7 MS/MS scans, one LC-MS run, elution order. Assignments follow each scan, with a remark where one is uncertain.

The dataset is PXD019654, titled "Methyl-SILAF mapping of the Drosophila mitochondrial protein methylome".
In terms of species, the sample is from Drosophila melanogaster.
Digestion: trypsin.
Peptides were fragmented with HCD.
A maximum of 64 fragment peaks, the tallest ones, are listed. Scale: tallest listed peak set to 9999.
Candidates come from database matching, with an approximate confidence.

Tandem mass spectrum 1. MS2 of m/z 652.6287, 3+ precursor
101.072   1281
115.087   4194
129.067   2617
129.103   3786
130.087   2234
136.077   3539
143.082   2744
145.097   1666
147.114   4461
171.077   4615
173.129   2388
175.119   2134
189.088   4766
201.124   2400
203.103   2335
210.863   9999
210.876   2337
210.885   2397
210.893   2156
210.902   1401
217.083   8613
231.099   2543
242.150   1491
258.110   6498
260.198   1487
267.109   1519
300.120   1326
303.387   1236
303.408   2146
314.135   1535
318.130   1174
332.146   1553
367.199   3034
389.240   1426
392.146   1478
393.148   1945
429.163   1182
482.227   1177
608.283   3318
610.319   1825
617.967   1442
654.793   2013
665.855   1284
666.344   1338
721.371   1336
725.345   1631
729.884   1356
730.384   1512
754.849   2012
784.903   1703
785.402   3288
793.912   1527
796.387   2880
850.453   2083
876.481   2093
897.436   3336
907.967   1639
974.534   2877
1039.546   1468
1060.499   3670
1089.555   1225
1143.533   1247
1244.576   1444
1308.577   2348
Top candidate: TDTETVTM[+15.9949]YTADKDGYK at M+1, probability 99%
Peak assignments: y1-H2O (129.103) | y1-NH3 (130.087) | immonium Y (136.077) | y1 (147.114) | a2 (189.088) | b2 (217.083) | b3-H2O (300.120) | internal-TET-H2O (314.135) | b3 (318.130) | internal-TET (332.146) | y3 (367.199) | b4-H2O (429.163) | y4 (482.227) | y5 (610.319) | y11^2 (654.793) | y6 (725.345) | y13^2 (754.849) | y7 (796.387) | y8 (897.436) | y9 (1060.499) | y10-CH4SO (1143.533) | y11-CH4SO (1244.576) | y11 (1308.577)

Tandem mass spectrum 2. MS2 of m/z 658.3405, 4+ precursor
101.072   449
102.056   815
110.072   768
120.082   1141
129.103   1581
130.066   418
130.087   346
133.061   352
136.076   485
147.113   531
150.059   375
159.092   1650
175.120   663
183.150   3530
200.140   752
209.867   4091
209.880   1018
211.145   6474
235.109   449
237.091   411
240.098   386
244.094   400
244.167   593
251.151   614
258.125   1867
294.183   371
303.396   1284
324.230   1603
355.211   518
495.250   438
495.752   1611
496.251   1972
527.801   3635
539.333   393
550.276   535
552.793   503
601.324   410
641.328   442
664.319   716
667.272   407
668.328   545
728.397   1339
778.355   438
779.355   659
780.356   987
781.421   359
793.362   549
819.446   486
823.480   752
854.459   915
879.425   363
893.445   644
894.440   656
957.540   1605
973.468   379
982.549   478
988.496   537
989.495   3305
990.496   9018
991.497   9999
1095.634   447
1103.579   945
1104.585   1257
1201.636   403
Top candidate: IHNANNEQAWQEVLKWEALHAK at M+1, probability 90%
Peak assignments: immonium Q (101.072) | immonium E (102.056) | immonium H (110.072) | y1-H2O (129.103) | y1-NH3 (130.087) | y1 (147.113) | immonium W (159.092) | y2-H2O (200.140) | b2 (251.151) | y3 (355.211) | y5 (539.333) | b5 (550.276) | b6 (664.319) | b7 (793.362) | y13^2 (819.446) | y7 (854.459) | y8 (982.549) | y9 (1095.634)

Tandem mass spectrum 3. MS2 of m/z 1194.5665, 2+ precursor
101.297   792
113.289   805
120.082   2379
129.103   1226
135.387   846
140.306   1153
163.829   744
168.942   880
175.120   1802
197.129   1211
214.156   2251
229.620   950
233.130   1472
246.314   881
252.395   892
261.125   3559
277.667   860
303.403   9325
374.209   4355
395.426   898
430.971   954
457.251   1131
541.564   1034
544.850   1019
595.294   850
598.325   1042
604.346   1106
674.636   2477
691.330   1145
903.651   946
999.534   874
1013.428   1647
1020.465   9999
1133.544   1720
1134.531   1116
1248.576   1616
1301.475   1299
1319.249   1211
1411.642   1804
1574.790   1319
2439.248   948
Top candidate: QIPYIVM[+15.9949]DYDIPMTVEQC[+57.0215]R at M+1, probability 90%
Peak assignments: y1 (175.120) | a2 (214.156) | internal-IPY (374.209) | b5-NH3 (598.325) | y8 (1020.465) | y9 (1133.544) | y10 (1248.576) | y11 (1411.642)

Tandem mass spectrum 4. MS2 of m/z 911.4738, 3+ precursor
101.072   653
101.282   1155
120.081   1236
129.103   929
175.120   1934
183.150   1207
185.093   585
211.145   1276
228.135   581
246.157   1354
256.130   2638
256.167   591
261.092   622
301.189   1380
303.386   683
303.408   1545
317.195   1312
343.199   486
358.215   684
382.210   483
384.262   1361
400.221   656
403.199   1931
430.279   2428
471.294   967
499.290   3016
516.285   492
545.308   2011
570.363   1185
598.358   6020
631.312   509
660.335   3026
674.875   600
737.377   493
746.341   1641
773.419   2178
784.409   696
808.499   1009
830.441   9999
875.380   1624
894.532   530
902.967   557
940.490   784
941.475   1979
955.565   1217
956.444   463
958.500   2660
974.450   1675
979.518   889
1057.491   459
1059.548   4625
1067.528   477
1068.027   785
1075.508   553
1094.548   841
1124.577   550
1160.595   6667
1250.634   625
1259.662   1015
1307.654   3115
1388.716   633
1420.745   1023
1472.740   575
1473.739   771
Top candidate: VDKGVVPLFGSEDEVTTQGLDDLAAR at M+1, probability 99%
Peak assignments: immonium Q (101.072) | immonium F (120.081) | y1 (175.120) | internal-PL-CO (183.150) | internal-PL (211.145) | y2 (246.157) | internal-GVV (256.167) | y3 (317.195) | b3 (343.199) | internal-PLF (358.215) | b4-H2O (382.210) | internal-KGVV (384.262) | b4 (400.221) | y4 (430.279) | a5 (471.294) | b5 (499.290) | y5 (545.308) | a6 (570.363) | b6 (598.358) | internal-PLFGSE (631.312) | y6 (660.335) | y7 (773.419) | b8 (808.499) | y8 (830.441) | y9-H2O (940.490) | y9-NH3 (941.475) | b9 (955.565) | y9 (958.500) | y10 (1059.548) | y20^2 (1067.528) | y20^2+i (1068.027) | y11 (1160.595) | y24-NH3^2 (1250.634) | y12 (1259.662) | y25-H2O^2 (1307.654) | y13 (1388.716) | b14 (1472.740) | b14+i (1473.739)

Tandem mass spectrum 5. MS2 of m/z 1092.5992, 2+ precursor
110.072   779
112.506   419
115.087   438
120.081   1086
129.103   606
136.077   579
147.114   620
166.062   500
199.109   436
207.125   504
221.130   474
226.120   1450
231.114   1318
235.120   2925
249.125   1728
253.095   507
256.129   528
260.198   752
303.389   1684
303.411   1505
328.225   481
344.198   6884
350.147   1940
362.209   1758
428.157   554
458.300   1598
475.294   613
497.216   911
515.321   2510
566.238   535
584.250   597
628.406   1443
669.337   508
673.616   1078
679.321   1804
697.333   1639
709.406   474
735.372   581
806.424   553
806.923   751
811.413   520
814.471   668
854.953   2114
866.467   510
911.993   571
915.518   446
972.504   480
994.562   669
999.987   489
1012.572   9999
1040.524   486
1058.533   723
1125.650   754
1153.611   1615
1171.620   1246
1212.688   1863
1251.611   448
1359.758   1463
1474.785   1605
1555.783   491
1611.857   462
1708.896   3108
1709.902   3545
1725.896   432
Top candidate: FTILPHDFSIPTGELGPTLK at M+1, probability 99%
Peak assignments: immonium H (110.072) | immonium F (120.081) | y1-H2O (129.103) | y1 (147.114) | internal-PT (199.109) | internal-PH-CO (207.125) | a2 (221.130) | b2-H2O (231.114) | internal-PH (235.120) | b2 (249.125) | internal-HD (253.095) | internal-PTG (256.129) | y2 (260.198) | internal-TIL (328.225) | b3-H2O (344.198) | internal-PHD (350.147) | b3 (362.209) | y4 (458.300) | b4 (475.294) | internal-PHDF (497.216) | y5 (515.321) | internal-PHDFS (584.250) | y6 (628.406) | internal-PHDFSI (697.333) | b6 (709.406) | y15^2 (806.424) | y15^2+i (806.923) | y8 (814.471) | y16^2 (854.953) | y9 (915.518) | y10-H2O (994.562) | y10 (1012.572) | b9-H2O (1040.524) | b9 (1058.533) | y11 (1125.650) | b10-H2O (1153.611) | b10 (1171.620) | y12 (1212.688) | y13 (1359.758) | y14 (1474.785) | b14 (1555.783) | y15 (1611.857) | y16 (1708.896) | y16+i (1709.902) | b16 (1725.896)

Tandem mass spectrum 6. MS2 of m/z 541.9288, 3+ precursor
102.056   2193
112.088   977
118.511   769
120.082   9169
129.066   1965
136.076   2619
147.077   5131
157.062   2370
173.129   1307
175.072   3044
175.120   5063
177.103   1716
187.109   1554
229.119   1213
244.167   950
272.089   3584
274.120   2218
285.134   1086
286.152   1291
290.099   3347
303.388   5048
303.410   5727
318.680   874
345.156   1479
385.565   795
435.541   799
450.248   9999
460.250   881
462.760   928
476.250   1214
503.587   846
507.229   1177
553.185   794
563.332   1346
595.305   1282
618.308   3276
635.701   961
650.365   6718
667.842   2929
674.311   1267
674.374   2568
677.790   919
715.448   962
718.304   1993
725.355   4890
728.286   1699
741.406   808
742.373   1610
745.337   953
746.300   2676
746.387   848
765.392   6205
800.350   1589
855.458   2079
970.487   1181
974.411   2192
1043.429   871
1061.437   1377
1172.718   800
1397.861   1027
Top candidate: not identified

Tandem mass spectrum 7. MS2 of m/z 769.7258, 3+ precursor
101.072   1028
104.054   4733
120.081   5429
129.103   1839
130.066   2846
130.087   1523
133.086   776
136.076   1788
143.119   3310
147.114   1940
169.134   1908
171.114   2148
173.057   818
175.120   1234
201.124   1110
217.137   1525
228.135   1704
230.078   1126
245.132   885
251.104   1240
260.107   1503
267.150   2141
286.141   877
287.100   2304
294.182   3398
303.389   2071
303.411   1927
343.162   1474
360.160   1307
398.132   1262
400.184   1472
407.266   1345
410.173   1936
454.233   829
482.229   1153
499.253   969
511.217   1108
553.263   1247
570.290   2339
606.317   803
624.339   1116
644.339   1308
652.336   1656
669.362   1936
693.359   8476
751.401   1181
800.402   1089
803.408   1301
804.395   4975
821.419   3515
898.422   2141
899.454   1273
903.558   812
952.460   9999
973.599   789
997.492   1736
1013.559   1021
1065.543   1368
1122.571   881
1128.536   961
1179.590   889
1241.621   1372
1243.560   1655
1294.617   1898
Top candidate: AVGDNLVVMLDGGIMQGNDIFK at M+1, probability 99%
Peak assignments: immonium Q (101.072) | immonium M (104.054) | immonium F (120.081) | y1-H2O (129.103) | y1-NH3 (130.087) | a2 (143.119) | y1 (147.114) | b2 (171.114) | internal-GD (173.057) | internal-ML-CO (217.137) | b3 (228.135) | internal-DN (230.078) | internal-ML (245.132) | internal-MQ (260.107) | internal-LDG (286.141) | internal-GDN (287.100) | y2 (294.182) | b4 (343.162) | internal-MLD (360.160) | internal-GDNL (400.184) | y3 (407.266) | b6-NH3 (553.263) | b6 (570.290) | b7-NH3 (652.336) | b7 (669.362) | y6 (693.359) | b8-NH3 (751.401) | y7-H2O (803.408) | y7-NH3 (804.395) | y7 (821.419) | y8 (952.460) | y9 (1065.543) | y10 (1122.571) | y11 (1179.590) | b13 (1241.621) | y12 (1294.617)